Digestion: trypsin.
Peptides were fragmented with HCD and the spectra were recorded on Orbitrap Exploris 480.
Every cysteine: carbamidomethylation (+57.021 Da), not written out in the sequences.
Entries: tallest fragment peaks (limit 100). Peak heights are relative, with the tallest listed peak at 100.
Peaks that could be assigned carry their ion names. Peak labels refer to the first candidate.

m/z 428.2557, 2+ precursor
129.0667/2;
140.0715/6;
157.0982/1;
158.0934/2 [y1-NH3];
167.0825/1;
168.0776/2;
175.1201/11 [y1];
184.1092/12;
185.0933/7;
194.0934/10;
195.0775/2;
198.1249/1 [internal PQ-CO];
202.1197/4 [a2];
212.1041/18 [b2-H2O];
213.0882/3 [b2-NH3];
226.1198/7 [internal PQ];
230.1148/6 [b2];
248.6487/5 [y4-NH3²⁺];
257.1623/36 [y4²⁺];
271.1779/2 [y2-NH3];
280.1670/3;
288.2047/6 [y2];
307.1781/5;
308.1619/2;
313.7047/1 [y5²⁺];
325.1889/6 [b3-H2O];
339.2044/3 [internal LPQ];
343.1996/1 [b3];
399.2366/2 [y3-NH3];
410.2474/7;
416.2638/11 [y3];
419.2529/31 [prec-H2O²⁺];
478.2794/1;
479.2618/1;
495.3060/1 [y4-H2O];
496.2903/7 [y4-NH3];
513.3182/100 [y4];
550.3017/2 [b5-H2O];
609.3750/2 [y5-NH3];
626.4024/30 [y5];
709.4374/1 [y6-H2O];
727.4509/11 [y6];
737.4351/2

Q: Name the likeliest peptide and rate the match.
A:
1) QTLPQLR, probability 99%